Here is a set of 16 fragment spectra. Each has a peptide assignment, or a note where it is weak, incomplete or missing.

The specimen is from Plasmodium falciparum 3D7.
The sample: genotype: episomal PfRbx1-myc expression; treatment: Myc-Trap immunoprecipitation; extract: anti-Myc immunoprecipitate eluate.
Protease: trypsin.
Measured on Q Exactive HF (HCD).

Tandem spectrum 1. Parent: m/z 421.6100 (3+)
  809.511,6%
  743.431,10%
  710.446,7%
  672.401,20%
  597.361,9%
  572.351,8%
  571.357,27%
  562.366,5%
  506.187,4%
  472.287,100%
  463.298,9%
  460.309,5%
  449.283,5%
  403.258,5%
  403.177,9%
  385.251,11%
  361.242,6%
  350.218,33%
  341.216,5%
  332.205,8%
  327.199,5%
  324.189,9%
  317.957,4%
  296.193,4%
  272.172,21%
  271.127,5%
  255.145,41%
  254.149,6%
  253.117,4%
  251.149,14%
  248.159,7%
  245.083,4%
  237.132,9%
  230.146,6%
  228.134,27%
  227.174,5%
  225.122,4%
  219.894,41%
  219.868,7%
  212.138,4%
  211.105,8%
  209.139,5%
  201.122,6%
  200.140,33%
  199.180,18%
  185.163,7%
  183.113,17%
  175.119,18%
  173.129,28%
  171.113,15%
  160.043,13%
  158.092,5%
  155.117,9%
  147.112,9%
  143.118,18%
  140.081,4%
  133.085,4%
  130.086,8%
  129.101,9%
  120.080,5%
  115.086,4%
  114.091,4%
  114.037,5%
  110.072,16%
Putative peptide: ILNLVLHVLTK
Assignment confidence: probable, 90%
Bond coverage: 9 of 10
Assigned peaks:
  809.511,6% <y7>
  743.431,10% <unassigned>
  710.446,7% <y6>
  672.401,20% <unassigned>
  597.361,9% <y5>
  572.351,8% <unassigned>
  571.357,27% <unassigned>
  562.366,5% <unassigned>
  506.187,4% <unassigned>
  472.287,100% <unassigned>
  463.298,9% <unassigned>
  460.309,5% <y4>
  449.283,5% <unassigned>
  403.258,5% <unassigned>
  403.177,9% <unassigned>
  385.251,11% <unassigned>
  361.242,6% <y3>
  350.218,33% <unassigned>
  341.216,5% <b3>
  332.205,8% <unassigned>
  327.199,5% <unassigned>
  324.189,9% <b3-NH3>
  317.957,4% <unassigned>
  296.193,4% <unassigned>
  272.172,21% <unassigned>
  271.127,5% <unassigned>
  255.145,41% <unassigned>
  254.149,6% <unassigned>
  253.117,4% <unassigned>
  251.149,14% <unassigned>
  248.159,7% <y2>
  245.083,4% <unassigned>
  237.132,9% <unassigned>
  230.146,6% <y2-H2O>
  228.134,27% <unassigned>
  227.174,5% <b2>
  225.122,4% <unassigned>
  219.894,41% <unassigned>
  219.868,7% <unassigned>
  212.138,4% <unassigned>
  211.105,8% <unassigned>
  209.139,5% <unassigned>
  201.122,6% <unassigned>
  200.140,33% <unassigned>
  199.180,18% <a2>
  185.163,7% <unassigned>
  183.113,17% <unassigned>
  175.119,18% <unassigned>
  173.129,28% <unassigned>
  171.113,15% <unassigned>
  160.043,13% <unassigned>
  158.092,5% <unassigned>
  155.117,9% <unassigned>
  147.112,9% <y1>
  143.118,18% <unassigned>
  140.081,4% <unassigned>
  133.085,4% <unassigned>
  130.086,8% <y1-NH3>
  129.101,9% <y1-H2O>
  120.080,5% <unassigned>
  115.086,4% <unassigned>
  114.091,4% <unassigned>
  114.037,5% <unassigned>
  110.072,16% <immonium H>

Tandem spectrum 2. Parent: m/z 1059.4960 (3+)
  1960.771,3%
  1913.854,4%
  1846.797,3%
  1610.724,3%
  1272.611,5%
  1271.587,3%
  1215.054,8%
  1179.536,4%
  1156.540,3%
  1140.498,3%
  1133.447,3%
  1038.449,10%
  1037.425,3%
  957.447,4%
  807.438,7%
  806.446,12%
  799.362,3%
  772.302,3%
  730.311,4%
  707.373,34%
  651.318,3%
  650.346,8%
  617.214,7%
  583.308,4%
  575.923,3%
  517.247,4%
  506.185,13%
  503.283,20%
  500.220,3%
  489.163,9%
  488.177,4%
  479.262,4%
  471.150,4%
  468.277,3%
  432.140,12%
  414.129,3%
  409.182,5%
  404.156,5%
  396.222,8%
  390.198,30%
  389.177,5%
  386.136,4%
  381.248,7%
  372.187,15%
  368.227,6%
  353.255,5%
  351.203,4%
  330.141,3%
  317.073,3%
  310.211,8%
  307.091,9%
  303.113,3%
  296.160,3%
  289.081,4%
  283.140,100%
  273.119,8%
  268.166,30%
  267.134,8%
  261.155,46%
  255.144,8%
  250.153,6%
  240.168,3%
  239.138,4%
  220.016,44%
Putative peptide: no confident match

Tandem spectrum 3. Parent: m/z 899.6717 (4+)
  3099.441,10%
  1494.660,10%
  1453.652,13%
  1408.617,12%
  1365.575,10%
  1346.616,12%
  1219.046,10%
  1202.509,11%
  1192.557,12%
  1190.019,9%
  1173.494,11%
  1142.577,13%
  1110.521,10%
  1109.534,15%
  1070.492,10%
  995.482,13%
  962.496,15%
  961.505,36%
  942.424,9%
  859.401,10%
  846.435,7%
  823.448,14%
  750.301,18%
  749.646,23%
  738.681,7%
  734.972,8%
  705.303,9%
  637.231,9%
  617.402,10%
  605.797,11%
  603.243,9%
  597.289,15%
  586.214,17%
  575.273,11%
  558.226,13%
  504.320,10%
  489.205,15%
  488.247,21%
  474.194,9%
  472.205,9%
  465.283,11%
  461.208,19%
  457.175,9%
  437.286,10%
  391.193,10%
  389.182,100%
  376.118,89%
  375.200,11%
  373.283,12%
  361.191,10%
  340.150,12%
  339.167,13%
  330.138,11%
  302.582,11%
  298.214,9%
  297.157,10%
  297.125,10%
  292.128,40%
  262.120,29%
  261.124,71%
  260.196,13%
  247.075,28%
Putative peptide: not identified

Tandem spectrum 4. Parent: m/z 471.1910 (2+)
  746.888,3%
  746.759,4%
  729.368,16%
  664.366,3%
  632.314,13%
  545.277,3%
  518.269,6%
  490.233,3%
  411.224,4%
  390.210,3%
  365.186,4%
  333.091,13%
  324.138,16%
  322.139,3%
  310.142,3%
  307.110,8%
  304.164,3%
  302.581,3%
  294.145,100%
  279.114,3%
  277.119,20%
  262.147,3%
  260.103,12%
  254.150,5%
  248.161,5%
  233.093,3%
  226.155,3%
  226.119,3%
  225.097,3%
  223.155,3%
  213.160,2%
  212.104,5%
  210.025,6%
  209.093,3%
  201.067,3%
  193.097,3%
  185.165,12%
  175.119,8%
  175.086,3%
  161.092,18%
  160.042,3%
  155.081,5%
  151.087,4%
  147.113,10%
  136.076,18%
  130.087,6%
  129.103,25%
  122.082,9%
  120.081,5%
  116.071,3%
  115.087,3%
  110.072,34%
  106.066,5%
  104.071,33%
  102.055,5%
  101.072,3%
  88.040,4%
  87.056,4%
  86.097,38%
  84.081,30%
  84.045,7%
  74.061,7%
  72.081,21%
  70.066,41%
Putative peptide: no confident match

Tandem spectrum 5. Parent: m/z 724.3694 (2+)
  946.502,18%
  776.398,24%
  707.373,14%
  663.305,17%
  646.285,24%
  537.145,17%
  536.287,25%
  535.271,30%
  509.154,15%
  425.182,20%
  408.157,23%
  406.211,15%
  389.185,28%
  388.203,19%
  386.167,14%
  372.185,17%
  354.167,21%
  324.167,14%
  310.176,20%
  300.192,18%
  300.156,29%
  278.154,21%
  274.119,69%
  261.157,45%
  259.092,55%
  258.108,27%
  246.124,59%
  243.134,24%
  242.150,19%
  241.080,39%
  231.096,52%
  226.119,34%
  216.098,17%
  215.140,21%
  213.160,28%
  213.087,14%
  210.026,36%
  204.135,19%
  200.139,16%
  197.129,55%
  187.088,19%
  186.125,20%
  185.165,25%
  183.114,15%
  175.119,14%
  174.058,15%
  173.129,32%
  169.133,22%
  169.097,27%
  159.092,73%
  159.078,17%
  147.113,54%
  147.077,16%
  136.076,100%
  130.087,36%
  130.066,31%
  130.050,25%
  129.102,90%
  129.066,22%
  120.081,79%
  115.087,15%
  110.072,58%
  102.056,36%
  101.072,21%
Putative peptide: unknown

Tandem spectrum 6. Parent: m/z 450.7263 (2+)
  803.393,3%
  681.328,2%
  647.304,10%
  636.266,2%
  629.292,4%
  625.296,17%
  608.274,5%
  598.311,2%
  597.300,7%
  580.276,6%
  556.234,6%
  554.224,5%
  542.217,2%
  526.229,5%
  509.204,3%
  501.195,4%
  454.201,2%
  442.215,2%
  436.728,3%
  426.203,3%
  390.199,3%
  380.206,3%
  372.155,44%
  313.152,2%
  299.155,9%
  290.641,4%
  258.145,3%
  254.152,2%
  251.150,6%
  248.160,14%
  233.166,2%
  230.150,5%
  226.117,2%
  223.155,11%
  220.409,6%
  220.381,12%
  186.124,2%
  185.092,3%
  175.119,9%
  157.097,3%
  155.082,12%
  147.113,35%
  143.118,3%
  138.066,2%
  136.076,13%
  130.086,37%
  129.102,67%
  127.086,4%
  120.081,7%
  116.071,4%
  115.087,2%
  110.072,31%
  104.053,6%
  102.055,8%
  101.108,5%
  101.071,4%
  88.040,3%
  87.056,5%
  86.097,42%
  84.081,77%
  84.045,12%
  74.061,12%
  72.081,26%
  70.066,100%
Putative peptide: unassigned

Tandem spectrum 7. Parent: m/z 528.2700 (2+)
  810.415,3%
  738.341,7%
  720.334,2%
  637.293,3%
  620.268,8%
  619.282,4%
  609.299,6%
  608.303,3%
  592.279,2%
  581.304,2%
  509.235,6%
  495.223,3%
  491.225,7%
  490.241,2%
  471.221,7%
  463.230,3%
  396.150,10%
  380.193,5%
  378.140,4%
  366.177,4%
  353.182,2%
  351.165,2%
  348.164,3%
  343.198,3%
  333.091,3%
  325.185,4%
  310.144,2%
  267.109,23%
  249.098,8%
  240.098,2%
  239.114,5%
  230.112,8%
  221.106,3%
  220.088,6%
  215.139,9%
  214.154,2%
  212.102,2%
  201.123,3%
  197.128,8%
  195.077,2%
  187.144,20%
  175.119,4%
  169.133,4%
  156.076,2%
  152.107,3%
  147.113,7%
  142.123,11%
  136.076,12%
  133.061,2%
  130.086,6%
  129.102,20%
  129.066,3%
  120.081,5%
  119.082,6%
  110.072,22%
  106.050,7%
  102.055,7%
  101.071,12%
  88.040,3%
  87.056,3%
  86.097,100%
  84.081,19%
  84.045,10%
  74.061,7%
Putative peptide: HELDLIC(cam)R
Assignment confidence: uncertain, 50%
Assigned peaks:
  810.415,3% <unassigned>
  738.341,7% <unassigned>
  720.334,2% <unassigned>
  637.293,3% <unassigned>
  620.268,8% <unassigned>
  619.282,4% <unassigned>
  609.299,6% <unassigned>
  608.303,3% <b5>
  592.279,2% <unassigned>
  581.304,2% <unassigned>
  509.235,6% <unassigned>
  495.223,3% <b4>
  491.225,7% <unassigned>
  490.241,2% <unassigned>
  471.221,7% <unassigned>
  463.230,3% <unassigned>
  396.150,10% <unassigned>
  380.193,5% <b3>
  378.140,4% <unassigned>
  366.177,4% <unassigned>
  353.182,2% <unassigned>
  351.165,2% <unassigned>
  348.164,3% <unassigned>
  343.198,3% <unassigned>
  333.091,3% <unassigned>
  325.185,4% <unassigned>
  310.144,2% <unassigned>
  267.109,23% <b2>
  249.098,8% <b2-H2O>
  240.098,2% <unassigned>
  239.114,5% <a2>
  230.112,8% <unassigned>
  221.106,3% <unassigned>
  220.088,6% <unassigned>
  215.139,9% <unassigned>
  214.154,2% <unassigned>
  212.102,2% <unassigned>
  201.123,3% <unassigned>
  197.128,8% <unassigned>
  195.077,2% <unassigned>
  187.144,20% <unassigned>
  175.119,4% <y1>
  169.133,4% <unassigned>
  156.076,2% <unassigned>
  152.107,3% <unassigned>
  147.113,7% <unassigned>
  142.123,11% <unassigned>
  136.076,12% <unassigned>
  133.061,2% <unassigned>
  130.086,6% <unassigned>
  129.102,20% <unassigned>
  129.066,3% <unassigned>
  120.081,5% <unassigned>
  119.082,6% <unassigned>
  110.072,22% <immonium H>
  106.050,7% <unassigned>
  102.055,7% <immonium E>
  101.071,12% <unassigned>
  88.040,3% <immonium D>
  87.056,3% <unassigned>
  86.097,100% <immonium L/I>
  84.081,19% <unassigned>
  84.045,10% <immonium E-H2O>
  74.061,7% <unassigned>

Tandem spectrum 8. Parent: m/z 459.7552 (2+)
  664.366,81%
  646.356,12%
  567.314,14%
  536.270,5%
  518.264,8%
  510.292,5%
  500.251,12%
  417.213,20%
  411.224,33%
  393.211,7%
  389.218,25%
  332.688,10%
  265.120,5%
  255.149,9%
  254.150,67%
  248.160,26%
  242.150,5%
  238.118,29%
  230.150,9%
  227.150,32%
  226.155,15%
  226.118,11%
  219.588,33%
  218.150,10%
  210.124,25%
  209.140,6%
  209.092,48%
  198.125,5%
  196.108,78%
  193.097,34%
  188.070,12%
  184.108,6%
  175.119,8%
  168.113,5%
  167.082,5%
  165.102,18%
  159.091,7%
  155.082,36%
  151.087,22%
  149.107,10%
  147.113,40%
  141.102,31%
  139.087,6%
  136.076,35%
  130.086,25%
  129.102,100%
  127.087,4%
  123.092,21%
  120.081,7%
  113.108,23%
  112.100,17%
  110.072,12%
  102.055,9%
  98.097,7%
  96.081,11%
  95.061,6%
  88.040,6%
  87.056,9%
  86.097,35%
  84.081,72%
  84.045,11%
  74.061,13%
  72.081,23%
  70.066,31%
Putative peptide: unassigned

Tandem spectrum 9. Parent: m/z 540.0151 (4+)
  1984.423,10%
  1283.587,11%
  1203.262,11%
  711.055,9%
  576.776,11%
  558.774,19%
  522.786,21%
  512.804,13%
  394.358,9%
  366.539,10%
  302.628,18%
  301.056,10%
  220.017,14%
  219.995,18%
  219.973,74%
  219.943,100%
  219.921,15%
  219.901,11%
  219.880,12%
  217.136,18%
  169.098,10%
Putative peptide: no confident match

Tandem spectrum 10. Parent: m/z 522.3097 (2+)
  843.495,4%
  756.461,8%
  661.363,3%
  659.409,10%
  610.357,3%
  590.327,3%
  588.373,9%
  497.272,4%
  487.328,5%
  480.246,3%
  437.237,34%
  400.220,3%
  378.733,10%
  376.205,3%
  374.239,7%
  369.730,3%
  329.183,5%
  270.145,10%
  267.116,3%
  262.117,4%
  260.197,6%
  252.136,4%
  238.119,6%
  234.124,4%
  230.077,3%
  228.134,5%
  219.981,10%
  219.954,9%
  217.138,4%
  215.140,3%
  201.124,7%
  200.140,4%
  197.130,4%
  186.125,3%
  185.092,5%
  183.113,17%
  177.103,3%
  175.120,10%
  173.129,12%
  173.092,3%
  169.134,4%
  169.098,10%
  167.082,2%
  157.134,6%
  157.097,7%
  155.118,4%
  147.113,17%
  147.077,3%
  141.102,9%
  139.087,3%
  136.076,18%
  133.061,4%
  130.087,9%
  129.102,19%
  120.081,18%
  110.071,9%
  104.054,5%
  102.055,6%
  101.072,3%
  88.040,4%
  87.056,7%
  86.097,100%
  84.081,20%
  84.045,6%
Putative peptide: ISQLDIINK
Assignment confidence: favoured, 65%
Assigned peaks:
  843.495,4% <y7>
  756.461,8% <unassigned>
  661.363,3% <unassigned>
  659.409,10% <unassigned>
  610.357,3% <unassigned>
  590.327,3% <unassigned>
  588.373,9% <unassigned>
  497.272,4% <unassigned>
  487.328,5% <y4>
  480.246,3% <unassigned>
  437.237,34% <unassigned>
  400.220,3% <unassigned>
  378.733,10% <unassigned>
  376.205,3% <unassigned>
  374.239,7% <y3>
  369.730,3% <unassigned>
  329.183,5% <b3>
  270.145,10% <unassigned>
  267.116,3% <unassigned>
  262.117,4% <unassigned>
  260.197,6% <unassigned>
  252.136,4% <unassigned>
  238.119,6% <unassigned>
  234.124,4% <unassigned>
  230.077,3% <unassigned>
  228.134,5% <unassigned>
  219.981,10% <unassigned>
  219.954,9% <unassigned>
  217.138,4% <unassigned>
  215.140,3% <unassigned>
  201.124,7% <b2>
  200.140,4% <unassigned>
  197.130,4% <unassigned>
  186.125,3% <unassigned>
  185.092,5% <unassigned>
  183.113,17% <b2-H2O>
  177.103,3% <unassigned>
  175.120,10% <unassigned>
  173.129,12% <a2>
  173.092,3% <unassigned>
  169.134,4% <unassigned>
  169.098,10% <unassigned>
  167.082,2% <unassigned>
  157.134,6% <unassigned>
  157.097,7% <unassigned>
  155.118,4% <unassigned>
  147.113,17% <y1>
  147.077,3% <unassigned>
  141.102,9% <unassigned>
  139.087,3% <unassigned>
  136.076,18% <unassigned>
  133.061,4% <unassigned>
  130.087,9% <y1-NH3>
  129.102,19% <y1-H2O>
  120.081,18% <unassigned>
  110.071,9% <unassigned>
  104.054,5% <unassigned>
  102.055,6% <unassigned>
  101.072,3% <immonium Q>
  88.040,4% <immonium D>
  87.056,7% <immonium N>
  86.097,100% <immonium L/I>
  84.081,20% <immonium K-NH3>
  84.045,6% <immonium Q-NH3>

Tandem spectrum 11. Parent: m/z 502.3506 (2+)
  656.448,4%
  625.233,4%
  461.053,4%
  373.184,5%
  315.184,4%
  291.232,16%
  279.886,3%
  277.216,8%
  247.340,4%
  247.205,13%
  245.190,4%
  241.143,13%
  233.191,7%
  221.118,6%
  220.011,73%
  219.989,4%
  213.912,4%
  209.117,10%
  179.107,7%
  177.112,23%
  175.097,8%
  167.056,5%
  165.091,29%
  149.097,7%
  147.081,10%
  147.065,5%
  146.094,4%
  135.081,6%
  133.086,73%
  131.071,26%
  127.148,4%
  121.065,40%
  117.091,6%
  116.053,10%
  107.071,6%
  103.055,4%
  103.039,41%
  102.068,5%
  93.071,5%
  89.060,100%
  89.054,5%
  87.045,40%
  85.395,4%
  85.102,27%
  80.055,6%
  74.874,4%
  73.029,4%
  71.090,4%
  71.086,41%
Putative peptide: none found

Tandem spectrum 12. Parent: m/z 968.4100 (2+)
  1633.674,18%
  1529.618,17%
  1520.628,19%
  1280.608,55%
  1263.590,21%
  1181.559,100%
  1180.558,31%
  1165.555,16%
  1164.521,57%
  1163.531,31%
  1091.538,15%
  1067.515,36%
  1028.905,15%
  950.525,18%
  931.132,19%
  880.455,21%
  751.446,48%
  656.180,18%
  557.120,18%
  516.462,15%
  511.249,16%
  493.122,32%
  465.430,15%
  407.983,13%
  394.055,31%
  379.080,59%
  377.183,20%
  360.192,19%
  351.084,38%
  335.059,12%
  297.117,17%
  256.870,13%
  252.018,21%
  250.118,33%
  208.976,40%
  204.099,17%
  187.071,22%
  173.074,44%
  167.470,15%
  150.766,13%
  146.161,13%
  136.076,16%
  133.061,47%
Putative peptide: unidentified

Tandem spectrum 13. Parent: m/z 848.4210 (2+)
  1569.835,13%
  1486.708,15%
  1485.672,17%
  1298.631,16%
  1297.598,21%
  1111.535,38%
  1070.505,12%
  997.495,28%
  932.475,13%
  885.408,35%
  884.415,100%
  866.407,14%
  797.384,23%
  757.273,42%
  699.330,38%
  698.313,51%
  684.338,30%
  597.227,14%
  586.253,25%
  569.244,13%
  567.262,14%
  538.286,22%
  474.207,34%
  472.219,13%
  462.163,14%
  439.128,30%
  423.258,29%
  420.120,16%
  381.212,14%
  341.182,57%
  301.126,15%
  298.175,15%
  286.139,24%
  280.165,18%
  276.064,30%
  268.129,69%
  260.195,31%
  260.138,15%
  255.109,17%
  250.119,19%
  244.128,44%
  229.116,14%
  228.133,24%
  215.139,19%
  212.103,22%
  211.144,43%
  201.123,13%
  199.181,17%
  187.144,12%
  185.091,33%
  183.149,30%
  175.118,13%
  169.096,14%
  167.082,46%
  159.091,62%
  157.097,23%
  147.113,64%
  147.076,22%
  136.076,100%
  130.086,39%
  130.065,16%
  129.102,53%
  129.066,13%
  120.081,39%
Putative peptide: LPSTWNISVC(cam)DYLK
Assignment confidence: secure, 99%
Bond coverage: 11 of 13
Assigned peaks:
  1569.835,13% <unassigned>
  1486.708,15% <unassigned>
  1485.672,17% <unassigned>
  1298.631,16% <unassigned>
  1297.598,21% <unassigned>
  1111.535,38% <y9>
  1070.505,12% <unassigned>
  997.495,28% <y8>
  932.475,13% <unassigned>
  885.408,35% <unassigned>
  884.415,100% <y7>
  866.407,14% <y7-H2O>
  797.384,23% <y6>
  757.273,42% <unassigned>
  699.330,38% <unassigned>
  698.313,51% <y5>
  684.338,30% <unassigned>
  597.227,14% <unassigned>
  586.253,25% <unassigned>
  569.244,13% <unassigned>
  567.262,14% <unassigned>
  538.286,22% <y4>
  474.207,34% <unassigned>
  472.219,13% <internal PSTW>
  462.163,14% <internal SVC(cam)D>
  439.128,30% <internal C(cam)DY>
  423.258,29% <y3>
  420.120,16% <unassigned>
  381.212,14% <b4-H2O>
  341.182,57% <unassigned>
  301.126,15% <unassigned>
  298.175,15% <b3>
  286.139,24% <internal PST>
  280.165,18% <b3-H2O>
  276.064,30% <unassigned>
  268.129,69% <internal PST-H2O>
  260.195,31% <y2>
  260.138,15% <unassigned>
  255.109,17% <unassigned>
  250.119,19% <unassigned>
  244.128,44% <unassigned>
  229.116,14% <unassigned>
  228.133,24% <unassigned>
  215.139,19% <unassigned>
  212.103,22% <unassigned>
  211.144,43% <b2>
  201.123,13% <unassigned>
  199.181,17% <unassigned>
  187.144,12% <unassigned>
  185.091,33% <unassigned>
  183.149,30% <a2>
  175.118,13% <unassigned>
  169.096,14% <unassigned>
  167.082,46% <unassigned>
  159.091,62% <immonium W>
  157.097,23% <unassigned>
  147.113,64% <y1>
  147.076,22% <unassigned>
  136.076,100% <immonium Y>
  130.086,39% <y1-NH3>
  130.065,16% <unassigned>
  129.102,53% <y1-H2O>
  129.066,13% <unassigned>
  120.081,39% <unassigned>

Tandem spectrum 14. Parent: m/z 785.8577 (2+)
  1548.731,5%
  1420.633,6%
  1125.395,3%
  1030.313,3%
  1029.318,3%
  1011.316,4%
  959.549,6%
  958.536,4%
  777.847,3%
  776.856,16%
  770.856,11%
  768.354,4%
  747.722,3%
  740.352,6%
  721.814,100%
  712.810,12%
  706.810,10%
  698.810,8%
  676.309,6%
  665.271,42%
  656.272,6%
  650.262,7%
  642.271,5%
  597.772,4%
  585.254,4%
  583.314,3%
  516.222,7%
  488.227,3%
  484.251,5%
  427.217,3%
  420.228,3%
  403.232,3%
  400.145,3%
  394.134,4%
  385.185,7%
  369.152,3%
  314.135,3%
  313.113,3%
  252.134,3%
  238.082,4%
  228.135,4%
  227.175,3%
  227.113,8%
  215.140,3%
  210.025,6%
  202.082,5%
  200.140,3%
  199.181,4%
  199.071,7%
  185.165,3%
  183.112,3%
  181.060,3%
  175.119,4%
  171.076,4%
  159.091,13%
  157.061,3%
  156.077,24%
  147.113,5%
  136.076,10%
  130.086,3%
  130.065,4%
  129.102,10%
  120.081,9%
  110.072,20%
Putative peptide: unidentified

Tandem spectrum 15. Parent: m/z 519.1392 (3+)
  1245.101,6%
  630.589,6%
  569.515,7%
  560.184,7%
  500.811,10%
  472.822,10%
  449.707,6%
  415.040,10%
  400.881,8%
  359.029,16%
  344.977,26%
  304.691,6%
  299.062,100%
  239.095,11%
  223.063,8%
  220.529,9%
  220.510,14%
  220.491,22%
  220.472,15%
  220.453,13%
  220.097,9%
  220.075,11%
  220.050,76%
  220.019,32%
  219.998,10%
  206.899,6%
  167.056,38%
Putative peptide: unidentified

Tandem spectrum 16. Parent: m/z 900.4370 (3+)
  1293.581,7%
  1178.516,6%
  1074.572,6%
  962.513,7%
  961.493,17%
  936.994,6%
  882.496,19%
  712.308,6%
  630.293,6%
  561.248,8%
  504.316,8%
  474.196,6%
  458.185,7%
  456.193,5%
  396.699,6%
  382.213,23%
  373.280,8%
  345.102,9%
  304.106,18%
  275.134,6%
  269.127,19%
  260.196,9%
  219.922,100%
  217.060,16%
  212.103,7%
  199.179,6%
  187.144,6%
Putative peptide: no confident match